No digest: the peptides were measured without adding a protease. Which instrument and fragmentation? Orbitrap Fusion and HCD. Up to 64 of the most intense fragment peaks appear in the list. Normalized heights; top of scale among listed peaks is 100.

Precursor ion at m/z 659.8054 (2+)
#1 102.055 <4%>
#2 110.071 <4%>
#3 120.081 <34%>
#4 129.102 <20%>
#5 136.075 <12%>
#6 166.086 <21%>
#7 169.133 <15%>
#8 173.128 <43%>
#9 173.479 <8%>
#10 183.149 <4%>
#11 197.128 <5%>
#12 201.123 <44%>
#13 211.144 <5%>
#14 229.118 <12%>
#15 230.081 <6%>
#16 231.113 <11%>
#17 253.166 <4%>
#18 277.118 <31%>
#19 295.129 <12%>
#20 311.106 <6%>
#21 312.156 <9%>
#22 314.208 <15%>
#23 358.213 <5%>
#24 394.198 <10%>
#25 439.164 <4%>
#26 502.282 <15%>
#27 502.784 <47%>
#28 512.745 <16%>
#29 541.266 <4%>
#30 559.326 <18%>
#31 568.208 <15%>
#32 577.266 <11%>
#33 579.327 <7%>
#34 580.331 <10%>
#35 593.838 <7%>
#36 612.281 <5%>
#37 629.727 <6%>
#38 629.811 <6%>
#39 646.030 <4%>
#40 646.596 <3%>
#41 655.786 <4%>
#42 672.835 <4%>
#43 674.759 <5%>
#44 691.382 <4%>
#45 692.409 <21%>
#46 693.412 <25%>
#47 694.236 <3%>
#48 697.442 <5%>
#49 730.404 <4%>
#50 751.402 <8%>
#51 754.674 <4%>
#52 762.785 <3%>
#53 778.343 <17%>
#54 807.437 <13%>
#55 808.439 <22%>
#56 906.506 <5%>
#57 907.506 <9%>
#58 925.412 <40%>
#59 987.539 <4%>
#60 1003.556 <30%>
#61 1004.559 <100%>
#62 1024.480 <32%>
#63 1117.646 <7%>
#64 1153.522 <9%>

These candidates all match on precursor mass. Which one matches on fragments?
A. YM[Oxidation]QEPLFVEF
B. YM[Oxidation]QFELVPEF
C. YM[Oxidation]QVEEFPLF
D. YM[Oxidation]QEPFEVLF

The answer is YM[Oxidation]QEPLFVEF, option A. Count the b and y ions that match: 12 for A, 6 for B, 4 for C and 6 for D.

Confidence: firm, 99%
Explained peaks: immonium E 102.055 | immonium F 120.081 | immonium Y 136.075 | y1 166.086 | y2-H2O 277.118 | y2 295.129 | b2 311.106 | int(PLF) 358.213 | y3 394.198 | b3 439.164 | y4 541.266 | b4 568.208 | y6 751.402 | b6 778.343 | b7 925.412 | b8 1024.480 | b9 1153.522
Probably co-isolated: SLLPVDIRQYL, 2+, precursor 658.88. Ions: b2 201.123 | b3 314.208 | y4 579.327 | y5 692.409 | y6 807.437 | y7 906.506 | y8 1003.556